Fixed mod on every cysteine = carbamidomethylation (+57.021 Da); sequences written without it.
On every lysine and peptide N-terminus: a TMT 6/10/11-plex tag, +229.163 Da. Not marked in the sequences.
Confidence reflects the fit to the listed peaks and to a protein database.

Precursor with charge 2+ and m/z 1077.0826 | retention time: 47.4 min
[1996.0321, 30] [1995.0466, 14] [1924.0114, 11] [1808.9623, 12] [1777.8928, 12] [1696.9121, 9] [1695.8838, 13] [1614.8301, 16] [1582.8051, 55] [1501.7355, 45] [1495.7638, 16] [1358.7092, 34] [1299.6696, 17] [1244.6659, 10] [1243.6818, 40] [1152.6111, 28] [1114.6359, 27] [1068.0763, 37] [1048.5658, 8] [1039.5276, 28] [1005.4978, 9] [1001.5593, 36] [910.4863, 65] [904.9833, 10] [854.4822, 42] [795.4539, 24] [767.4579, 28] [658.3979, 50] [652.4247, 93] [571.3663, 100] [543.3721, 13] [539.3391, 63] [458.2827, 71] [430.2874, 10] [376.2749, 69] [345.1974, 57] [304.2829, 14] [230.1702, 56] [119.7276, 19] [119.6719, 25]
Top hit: DLISHDELFSDIYK
Assignment confidence: near certain, 99%
Elemental formula: C93[13C]8H155N19[15N]2O30 | Share of listed intensity explained: 89% | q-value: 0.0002 | Measured neutral mass: 2152.151 Da
Identified fragments:
376.2749 → y1
539.3391 → y2
652.4247 → y3
767.4579 → y4
854.4822 → y5
1001.5593 → y6
1114.6359 → y7
1243.6818 → y8
1358.7092 → y9
1495.7638 → y10
1582.8051 → y11
1695.8838 → y12
1808.9623 → y13
904.9833 → y13++
345.1974 → b1
458.2827 → b2
571.3663 → b3
658.3979 → b4
795.4539 → b5
910.4863 → b6
1039.5276 → b7
1152.6111 → b8
1299.6696 → b9
1501.7355 → b11
1614.8301 → b12
1777.8928 → b13
430.2874 → a2
543.3721 → a3
1068.0763 → prec-H2O++
230.1702 → whole tag

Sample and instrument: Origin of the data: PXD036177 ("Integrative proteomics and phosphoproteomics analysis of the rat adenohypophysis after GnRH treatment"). The sample comes from Rattus norvegicus. Sample details: material: adenohypophysis; multiplexed conditions: negative control and GnRH (gonadorelin) treated. Proteins were subjected to digestion with trypsin. Tandem mass spectra were obtained on Q Exactive HF by means of HCD fragmentation.